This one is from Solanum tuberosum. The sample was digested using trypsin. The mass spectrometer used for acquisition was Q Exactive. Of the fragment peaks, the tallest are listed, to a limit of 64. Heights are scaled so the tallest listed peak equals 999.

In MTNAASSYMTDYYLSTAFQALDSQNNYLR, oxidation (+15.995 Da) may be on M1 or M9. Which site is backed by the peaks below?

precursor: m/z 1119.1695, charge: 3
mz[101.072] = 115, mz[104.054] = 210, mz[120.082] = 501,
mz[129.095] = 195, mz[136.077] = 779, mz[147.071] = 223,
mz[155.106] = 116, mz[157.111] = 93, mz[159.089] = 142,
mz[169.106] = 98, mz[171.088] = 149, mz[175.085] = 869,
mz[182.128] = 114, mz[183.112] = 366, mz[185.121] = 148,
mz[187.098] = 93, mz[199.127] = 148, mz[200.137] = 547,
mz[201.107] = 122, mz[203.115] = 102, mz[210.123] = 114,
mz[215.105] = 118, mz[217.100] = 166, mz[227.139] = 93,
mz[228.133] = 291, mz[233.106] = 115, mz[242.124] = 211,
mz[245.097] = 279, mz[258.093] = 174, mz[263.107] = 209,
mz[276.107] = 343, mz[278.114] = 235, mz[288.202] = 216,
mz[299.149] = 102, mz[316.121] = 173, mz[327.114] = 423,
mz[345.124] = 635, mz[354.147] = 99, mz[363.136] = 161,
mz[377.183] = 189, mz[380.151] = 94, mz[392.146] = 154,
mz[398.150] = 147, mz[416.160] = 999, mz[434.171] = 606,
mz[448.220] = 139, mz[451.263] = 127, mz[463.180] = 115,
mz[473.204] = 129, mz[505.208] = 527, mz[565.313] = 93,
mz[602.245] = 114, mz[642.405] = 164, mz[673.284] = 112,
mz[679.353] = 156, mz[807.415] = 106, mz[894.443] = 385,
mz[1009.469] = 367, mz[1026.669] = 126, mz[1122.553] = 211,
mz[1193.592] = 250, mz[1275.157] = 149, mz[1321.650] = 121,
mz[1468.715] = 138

The site turns out to be M1: M(+15.99)TNAASSYMTDYYLSTAFQALDSQNNYLR. Evidence: b3 at 363.136, b4 at 434.171 and b5 at 505.208. Fits M1. Does not fit M9.

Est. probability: 0.99
What each peak is:
288.202,y2
451.263,y3
565.313,y4
679.353,y5
807.415,y6
894.443,y7
1009.469,y8
1122.553,y9
1193.592,y10
1321.650,y11
1468.715,y12
363.136,b3
434.171,b4
505.208,b5
345.124,b3-H2O
416.160,b4-H2O
278.114,int NY
448.220,int TAFQ
101.072,immonium Q
104.054,immonium M
120.082,immonium F
136.077,immonium Y